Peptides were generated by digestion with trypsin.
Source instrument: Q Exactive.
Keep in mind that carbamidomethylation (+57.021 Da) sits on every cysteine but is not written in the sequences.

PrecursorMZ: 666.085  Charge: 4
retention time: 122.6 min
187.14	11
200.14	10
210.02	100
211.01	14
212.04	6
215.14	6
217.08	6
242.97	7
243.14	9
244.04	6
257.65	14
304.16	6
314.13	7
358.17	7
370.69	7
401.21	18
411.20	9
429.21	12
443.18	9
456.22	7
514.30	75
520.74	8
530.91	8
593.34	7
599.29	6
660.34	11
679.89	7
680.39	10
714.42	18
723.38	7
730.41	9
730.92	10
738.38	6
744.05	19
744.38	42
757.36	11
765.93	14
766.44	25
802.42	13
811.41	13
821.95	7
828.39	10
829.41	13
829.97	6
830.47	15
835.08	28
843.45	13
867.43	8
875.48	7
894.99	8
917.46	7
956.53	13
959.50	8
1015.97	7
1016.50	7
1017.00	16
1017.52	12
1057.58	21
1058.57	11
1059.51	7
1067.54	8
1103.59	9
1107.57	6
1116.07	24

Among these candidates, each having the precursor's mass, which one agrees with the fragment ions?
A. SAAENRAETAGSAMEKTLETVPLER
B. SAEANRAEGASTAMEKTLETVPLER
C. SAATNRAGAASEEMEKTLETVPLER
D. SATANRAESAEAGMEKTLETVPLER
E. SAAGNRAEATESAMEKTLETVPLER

It is E, SAAGNRAEATESAMEKTLETVPLER.

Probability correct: 99%
Annotated peaks: 257.65 y4(2+), 304.16 y2, 456.22 b10-H2O(2+), 514.30 y4, 520.74 b11-H2O(2+), 593.34 y10(2+), 714.42 y6, 723.38 y12(2+), 757.36 b8, 802.42 y14(2+), 811.41 y22(3+), 828.39 b9, 835.08 y23(3+), 843.45 y7, 917.46 y16(2+), 956.53 y8, 1015.97 b20-H2O(2+), 1057.58 y9